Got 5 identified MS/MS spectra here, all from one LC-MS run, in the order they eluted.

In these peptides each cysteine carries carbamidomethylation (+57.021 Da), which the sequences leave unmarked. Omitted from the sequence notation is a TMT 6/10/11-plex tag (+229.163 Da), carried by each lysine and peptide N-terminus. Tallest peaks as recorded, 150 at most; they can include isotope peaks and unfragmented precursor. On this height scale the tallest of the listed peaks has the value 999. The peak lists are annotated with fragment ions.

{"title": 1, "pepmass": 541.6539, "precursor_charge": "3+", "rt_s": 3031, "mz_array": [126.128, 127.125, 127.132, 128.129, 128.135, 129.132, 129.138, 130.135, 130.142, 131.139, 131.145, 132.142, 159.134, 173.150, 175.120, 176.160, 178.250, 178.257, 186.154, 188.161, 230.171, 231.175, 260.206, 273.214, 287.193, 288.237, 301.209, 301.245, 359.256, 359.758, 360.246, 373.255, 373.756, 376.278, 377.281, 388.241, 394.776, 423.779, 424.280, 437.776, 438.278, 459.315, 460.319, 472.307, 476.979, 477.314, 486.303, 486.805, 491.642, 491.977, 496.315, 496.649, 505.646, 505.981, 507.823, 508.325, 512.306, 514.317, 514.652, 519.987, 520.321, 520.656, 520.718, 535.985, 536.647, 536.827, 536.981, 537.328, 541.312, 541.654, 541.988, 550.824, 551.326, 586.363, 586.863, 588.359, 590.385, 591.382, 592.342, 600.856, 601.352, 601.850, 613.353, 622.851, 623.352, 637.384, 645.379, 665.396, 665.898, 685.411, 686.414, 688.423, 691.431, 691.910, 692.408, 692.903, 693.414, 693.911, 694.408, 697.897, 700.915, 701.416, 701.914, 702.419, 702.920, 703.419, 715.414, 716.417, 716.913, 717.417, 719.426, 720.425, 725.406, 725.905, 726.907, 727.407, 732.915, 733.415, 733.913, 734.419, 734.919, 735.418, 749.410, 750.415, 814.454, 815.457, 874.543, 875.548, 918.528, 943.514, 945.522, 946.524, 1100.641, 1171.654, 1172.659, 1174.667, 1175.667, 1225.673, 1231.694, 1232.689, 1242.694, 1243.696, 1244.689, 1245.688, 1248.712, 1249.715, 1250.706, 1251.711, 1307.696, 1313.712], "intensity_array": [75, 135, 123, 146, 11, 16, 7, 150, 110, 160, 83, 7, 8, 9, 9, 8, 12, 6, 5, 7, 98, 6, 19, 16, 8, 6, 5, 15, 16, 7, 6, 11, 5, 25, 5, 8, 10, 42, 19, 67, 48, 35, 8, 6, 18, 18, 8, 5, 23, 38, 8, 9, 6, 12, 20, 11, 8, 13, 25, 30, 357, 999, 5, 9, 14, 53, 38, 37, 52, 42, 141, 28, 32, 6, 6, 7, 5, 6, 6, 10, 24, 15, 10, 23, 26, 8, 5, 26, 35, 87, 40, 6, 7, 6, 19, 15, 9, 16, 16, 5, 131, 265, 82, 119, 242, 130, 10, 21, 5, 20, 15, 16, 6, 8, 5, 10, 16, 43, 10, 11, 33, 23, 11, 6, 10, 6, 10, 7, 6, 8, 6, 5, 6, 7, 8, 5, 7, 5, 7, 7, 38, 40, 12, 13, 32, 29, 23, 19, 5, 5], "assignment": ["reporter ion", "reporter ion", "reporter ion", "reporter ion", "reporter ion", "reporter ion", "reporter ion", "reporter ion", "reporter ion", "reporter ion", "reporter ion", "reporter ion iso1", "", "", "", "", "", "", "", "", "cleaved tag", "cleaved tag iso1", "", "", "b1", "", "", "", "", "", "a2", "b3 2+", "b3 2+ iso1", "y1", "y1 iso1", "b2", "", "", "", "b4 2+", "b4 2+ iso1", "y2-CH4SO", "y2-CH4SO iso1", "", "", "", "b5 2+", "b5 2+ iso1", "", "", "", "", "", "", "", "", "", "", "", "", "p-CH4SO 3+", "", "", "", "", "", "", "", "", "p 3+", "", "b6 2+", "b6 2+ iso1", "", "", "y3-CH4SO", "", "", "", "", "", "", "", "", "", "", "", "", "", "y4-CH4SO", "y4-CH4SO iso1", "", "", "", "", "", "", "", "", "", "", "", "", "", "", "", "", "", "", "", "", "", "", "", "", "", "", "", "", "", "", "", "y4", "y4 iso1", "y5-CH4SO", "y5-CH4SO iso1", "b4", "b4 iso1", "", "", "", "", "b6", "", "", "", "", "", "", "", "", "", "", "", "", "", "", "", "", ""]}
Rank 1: GTKEPEM[+15.9949]K, 90%
Mods: oxidation on M7; Mass error: +5.0 ppm; Protein's organism: Desulfitobacterium hafniense; Measured neutral mass: 1621.940 Da

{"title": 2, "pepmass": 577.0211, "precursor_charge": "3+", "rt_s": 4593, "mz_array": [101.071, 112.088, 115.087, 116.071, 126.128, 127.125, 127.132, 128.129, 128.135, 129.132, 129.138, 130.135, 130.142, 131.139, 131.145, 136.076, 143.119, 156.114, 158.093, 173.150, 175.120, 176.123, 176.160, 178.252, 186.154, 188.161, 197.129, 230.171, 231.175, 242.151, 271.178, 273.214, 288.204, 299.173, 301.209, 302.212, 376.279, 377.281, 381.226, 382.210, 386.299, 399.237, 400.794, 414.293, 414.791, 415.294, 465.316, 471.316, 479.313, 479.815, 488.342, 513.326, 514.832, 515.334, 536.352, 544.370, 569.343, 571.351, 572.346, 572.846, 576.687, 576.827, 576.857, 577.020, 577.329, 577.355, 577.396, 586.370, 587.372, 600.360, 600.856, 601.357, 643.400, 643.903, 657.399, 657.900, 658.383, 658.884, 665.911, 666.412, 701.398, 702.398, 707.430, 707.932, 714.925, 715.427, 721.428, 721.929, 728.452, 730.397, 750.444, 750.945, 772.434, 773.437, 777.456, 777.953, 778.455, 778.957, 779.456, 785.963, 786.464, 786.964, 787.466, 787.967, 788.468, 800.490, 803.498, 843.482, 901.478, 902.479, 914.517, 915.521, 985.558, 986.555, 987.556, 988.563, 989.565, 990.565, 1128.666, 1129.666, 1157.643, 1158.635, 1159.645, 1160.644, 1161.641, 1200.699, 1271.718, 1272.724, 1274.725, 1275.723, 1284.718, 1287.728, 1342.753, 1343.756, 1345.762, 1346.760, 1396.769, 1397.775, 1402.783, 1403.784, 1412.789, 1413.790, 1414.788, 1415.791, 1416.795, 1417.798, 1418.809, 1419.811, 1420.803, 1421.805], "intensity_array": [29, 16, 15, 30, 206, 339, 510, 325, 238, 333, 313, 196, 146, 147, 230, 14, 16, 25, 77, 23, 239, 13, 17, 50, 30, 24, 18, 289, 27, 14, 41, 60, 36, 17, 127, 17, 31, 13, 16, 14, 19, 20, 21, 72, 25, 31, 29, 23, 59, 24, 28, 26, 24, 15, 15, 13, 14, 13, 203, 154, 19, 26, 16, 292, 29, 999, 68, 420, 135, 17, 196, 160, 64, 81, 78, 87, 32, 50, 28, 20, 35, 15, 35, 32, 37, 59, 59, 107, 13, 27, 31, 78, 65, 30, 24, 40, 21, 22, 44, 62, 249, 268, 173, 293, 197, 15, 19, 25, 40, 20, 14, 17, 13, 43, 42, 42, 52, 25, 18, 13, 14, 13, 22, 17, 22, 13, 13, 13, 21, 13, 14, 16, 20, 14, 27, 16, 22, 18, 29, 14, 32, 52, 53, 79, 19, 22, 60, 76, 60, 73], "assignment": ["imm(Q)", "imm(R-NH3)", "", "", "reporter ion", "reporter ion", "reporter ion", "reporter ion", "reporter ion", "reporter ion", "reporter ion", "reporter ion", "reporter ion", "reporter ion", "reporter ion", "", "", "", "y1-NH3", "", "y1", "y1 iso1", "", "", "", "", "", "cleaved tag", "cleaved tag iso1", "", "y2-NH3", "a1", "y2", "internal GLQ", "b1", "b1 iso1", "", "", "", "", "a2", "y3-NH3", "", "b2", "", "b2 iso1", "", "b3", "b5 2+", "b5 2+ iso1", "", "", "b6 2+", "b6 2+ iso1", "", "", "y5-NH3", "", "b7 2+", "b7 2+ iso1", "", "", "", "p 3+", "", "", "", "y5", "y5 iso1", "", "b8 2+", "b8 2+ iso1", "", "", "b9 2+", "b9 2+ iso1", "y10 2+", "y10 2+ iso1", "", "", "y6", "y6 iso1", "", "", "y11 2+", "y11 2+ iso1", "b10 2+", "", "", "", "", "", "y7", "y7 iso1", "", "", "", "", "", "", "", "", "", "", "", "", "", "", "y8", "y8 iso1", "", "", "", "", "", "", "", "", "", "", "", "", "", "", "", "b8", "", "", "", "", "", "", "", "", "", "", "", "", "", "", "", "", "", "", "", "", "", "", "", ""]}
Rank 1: ALGKEADGLQLR, 99%
Mods: only the fixed ones; Mass error: +6.6 ppm; Protein's organism: Desulfitobacterium hafniense; Measured neutral mass: 1728.041 Da

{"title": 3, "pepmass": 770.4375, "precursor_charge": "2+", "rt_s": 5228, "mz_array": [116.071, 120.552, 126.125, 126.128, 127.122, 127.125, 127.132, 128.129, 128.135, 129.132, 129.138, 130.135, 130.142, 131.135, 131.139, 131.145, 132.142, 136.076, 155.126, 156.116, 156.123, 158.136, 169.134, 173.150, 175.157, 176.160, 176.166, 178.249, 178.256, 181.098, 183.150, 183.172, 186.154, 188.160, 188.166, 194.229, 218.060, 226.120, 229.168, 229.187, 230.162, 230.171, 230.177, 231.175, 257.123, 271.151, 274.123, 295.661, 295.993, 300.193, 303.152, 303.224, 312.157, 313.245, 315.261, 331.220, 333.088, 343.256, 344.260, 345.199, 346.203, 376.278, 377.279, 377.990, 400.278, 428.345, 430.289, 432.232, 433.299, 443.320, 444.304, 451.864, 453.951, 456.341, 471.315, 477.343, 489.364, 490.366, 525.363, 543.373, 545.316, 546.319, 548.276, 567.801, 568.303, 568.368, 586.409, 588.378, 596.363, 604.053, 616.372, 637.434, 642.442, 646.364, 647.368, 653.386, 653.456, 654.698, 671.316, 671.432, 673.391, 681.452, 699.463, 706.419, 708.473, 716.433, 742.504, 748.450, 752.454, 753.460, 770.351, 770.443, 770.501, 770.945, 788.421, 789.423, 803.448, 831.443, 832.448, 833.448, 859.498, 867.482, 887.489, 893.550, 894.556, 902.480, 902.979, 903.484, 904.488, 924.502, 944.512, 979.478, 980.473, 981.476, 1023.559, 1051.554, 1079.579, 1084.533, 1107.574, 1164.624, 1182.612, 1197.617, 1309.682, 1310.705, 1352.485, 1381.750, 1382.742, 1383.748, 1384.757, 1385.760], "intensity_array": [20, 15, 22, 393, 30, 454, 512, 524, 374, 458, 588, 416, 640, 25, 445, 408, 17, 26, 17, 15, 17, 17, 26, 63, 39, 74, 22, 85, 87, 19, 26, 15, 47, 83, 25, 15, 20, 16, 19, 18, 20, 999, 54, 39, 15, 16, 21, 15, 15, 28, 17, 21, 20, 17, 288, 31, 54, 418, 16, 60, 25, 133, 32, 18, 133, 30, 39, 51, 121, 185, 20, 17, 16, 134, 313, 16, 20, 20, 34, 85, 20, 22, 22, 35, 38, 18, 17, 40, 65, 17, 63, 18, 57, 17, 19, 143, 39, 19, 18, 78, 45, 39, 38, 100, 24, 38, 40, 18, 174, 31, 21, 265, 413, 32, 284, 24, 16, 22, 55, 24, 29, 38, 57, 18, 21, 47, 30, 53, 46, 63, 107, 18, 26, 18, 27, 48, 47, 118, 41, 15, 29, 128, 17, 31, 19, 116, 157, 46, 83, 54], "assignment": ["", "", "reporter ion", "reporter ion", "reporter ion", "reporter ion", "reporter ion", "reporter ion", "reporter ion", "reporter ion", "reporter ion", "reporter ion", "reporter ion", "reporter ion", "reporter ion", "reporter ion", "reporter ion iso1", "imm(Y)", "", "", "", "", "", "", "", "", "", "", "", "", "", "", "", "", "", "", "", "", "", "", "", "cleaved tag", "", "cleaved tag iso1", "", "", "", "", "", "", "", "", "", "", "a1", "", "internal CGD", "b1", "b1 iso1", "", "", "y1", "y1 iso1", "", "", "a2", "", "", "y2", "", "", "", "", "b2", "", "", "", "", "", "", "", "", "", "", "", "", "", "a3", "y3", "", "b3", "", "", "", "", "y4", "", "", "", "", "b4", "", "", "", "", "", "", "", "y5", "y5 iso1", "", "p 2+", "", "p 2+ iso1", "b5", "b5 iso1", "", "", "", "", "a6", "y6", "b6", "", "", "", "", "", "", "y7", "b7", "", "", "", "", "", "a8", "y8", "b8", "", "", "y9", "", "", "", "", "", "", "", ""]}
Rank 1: LLCGDVGYGK, 99%
Mods: only the fixed ones; Mass error: +4.7 ppm; Protein's organism: Desulfitobacterium hafniense; Measured neutral mass: 1538.860 Da

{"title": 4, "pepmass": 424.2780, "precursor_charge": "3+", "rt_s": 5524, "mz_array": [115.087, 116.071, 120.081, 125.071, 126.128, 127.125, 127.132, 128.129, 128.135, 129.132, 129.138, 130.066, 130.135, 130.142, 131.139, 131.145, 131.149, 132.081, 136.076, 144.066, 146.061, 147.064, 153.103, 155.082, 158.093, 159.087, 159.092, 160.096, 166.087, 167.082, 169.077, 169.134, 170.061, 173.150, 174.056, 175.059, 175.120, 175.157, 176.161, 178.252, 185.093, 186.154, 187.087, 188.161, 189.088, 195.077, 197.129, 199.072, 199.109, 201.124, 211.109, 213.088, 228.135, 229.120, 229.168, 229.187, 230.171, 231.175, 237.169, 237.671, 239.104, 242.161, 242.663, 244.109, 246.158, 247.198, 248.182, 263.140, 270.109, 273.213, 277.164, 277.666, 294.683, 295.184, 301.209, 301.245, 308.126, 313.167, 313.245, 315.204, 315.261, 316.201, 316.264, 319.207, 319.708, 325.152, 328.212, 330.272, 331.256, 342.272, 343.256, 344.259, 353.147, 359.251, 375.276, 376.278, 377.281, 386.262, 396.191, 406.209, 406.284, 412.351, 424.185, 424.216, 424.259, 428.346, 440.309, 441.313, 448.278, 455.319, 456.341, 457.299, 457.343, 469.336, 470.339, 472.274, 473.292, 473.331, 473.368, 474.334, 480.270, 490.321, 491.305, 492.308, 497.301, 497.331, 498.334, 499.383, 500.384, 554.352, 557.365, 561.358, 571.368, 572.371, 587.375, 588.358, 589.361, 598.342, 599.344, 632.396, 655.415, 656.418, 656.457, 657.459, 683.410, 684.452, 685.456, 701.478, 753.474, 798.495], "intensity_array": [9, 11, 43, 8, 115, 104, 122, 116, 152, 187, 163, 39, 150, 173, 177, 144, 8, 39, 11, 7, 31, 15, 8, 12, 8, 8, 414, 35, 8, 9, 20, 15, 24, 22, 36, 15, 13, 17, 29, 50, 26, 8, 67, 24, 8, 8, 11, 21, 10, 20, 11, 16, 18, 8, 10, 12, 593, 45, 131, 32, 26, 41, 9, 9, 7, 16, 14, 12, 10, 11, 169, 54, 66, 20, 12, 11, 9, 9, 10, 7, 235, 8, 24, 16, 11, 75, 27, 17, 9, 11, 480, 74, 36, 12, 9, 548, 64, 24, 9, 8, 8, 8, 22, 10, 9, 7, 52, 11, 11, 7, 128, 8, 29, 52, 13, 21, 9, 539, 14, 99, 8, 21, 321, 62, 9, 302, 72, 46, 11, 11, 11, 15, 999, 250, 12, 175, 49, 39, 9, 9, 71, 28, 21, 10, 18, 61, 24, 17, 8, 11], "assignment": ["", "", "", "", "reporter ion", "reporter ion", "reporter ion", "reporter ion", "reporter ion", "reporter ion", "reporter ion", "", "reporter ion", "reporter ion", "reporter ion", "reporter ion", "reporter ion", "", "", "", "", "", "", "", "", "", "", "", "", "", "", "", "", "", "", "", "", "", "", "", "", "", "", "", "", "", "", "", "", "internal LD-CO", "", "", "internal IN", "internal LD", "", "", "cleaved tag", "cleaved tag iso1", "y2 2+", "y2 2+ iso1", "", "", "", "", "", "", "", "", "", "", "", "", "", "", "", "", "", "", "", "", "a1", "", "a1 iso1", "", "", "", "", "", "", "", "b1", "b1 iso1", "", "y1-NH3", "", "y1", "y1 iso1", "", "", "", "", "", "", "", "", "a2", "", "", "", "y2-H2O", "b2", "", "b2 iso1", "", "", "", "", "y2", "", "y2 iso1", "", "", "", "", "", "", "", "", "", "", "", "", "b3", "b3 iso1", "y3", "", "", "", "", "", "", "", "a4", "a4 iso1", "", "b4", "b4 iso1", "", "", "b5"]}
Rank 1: ILDINPK, 98%
Mods: only the fixed ones; Mass error: +4.7 ppm; Protein's organism: Desulfitobacterium hafniense; Measured neutral mass: 1269.812 Da

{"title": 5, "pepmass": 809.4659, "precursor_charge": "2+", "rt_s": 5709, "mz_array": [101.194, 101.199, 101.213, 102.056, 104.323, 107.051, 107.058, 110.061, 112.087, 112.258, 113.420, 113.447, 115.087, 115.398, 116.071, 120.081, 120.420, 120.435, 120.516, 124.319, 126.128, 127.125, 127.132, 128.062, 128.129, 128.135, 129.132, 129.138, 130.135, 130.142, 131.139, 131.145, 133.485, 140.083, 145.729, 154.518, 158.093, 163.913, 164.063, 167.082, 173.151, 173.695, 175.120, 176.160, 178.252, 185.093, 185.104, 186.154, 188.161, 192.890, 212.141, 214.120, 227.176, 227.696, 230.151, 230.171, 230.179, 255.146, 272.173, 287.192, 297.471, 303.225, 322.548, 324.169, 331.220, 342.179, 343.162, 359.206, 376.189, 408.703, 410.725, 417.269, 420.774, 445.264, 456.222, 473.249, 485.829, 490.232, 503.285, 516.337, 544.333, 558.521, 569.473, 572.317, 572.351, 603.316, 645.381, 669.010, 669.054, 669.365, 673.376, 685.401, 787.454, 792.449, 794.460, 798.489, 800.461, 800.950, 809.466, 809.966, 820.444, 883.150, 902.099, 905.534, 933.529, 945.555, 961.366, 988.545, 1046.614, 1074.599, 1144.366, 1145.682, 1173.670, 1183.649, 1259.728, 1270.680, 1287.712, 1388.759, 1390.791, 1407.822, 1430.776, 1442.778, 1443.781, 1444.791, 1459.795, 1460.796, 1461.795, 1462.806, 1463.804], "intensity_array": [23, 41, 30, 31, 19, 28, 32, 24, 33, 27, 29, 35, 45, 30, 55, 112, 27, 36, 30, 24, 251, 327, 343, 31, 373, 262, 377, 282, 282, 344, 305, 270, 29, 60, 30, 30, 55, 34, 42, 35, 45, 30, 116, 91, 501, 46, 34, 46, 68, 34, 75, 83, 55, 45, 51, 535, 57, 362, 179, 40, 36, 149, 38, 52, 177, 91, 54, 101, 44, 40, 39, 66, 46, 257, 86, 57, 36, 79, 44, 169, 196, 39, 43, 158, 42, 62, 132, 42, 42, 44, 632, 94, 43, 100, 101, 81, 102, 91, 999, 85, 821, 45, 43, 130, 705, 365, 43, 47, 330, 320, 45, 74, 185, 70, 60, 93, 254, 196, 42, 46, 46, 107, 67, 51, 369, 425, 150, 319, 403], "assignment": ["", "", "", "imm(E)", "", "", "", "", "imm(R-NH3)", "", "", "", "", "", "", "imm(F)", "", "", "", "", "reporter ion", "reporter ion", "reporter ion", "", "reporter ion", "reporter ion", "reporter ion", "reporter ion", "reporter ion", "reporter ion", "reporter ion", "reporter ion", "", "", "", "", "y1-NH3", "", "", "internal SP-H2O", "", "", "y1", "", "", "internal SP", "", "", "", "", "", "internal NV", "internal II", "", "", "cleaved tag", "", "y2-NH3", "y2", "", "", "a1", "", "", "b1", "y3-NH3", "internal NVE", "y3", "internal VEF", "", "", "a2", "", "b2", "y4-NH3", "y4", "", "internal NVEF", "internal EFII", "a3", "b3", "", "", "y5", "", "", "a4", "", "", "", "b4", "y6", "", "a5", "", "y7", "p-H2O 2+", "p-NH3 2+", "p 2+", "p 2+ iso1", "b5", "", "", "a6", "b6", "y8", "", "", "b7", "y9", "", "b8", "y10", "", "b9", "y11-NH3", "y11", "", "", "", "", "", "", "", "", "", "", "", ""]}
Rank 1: TNVEFIIVNSPR, 99%
Mods: only the fixed ones; Mass error: +5.2 ppm; Protein's organism: Desulfitobacterium hafniense; Measured neutral mass: 1616.917 Da

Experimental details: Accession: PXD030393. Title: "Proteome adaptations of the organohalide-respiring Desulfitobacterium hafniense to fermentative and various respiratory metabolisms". The sample was taken from Desulfitobacterium hafniense DCB-2. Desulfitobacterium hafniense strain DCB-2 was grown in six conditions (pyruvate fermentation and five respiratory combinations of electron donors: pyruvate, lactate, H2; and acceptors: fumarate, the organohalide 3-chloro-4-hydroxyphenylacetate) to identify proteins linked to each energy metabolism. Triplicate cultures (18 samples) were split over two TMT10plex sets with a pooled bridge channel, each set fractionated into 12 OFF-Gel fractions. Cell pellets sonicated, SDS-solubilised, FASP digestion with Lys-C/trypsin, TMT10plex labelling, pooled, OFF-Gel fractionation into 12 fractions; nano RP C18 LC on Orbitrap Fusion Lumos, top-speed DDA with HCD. Recorded for this sample: strain: DCB-2; material: cells; extract: OFF-Gel peptide fraction; fraction: 06. The sample was digested using trypsin. The peptide ions were fragmented by HCD; the mass spectrometer was Orbitrap Fusion Lumos.